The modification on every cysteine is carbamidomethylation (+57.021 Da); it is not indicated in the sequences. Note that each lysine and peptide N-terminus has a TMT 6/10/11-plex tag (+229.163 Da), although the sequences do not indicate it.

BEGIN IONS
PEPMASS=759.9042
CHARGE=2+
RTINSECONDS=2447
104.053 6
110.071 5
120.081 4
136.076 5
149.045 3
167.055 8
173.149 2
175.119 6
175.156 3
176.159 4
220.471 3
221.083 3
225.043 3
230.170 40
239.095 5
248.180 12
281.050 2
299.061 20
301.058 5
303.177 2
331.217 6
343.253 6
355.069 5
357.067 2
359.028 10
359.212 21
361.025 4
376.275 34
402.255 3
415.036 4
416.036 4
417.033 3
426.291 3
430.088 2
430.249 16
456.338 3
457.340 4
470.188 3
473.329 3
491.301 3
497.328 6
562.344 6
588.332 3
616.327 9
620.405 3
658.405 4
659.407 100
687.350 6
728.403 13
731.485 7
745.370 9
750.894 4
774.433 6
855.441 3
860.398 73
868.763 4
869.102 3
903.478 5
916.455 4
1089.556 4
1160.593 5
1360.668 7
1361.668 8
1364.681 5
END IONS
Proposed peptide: EAWEDPWK
P(correct): 99%
Modified residues: only the fixed ones; Monoisotopic mass: 1517.7920 Da; Precursor error: +1.2 ppm; Matched intensity: 59%; Protein: ATP phosphoribosyltransferase (hisG, A0A6P1ZJL5); Organism: Oceanidesulfovibrio marinus; Neutral mass: 1517.794 Da
Interpreted peaks:
mz,ion
230.170,intact tag
331.217,a1
359.212,b1
376.275,y1
402.255,a2
430.249,b2
588.332,a3
616.327,b3
659.407,y3
745.370,b4
750.894,precursor-18(2+)
774.433,y4
860.398,b5
903.478,y5
1089.556,y6
1160.593,y7

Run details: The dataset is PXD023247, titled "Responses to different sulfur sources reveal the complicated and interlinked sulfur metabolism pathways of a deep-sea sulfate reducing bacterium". In terms of species, the sample is from Oceanidesulfovibrio marinus. A sulfate-reducing bacterium isolated from deep-sea cold seep sediment was grown in sulfate-reducing medium with different added sulfur sources (sulfate, thiosulfate, sulfite, sulfide) or incubated in situ at a cold seep versus the laboratory, and its proteome was compared by TMT-labelled quantitative proteomics. The runs are high-pH reverse-phase fractions of a pooled TMT-labelled peptide mixture. The sample: run type: fraction series; strain: CS1; material: cells. Proteins were proteolysed with trypsin. Instrument: Q Exactive Plus (fragmentation by HCD).